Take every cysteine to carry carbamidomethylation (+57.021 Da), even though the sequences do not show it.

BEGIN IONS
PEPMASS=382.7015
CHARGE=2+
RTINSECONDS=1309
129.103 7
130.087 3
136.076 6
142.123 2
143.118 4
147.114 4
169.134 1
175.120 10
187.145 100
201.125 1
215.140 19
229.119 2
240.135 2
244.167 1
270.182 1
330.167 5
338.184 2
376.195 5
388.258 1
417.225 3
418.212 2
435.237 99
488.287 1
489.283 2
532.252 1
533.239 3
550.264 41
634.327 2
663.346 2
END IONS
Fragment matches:
175.120,y1 +R
338.184,y2 +Y
435.237,y3 +P
550.264,y4 +D
663.346,y5 +L
215.140,b2 +TL
330.167,b3 +D
417.225,y3-H2O
418.212,y3-NH3
532.252,y4-H2O
533.239,y4-NH3
187.145,a2
201.125,internal LD-CO
229.119,internal LD
136.076,immonium Y
Plausible peptides:
- TLDPYR, probability 99%
Chemical formula: C34H53N9O11
Theoretical neutral mass: 763.3865 Da
Mass error: +2.6 ppm
Intensity explained: 89%
Measured neutral mass: 763.388 Da
Residues whose order the peaks leave open: none

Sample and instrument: organism=Homo sapiens. Fragment ions were generated by HCD.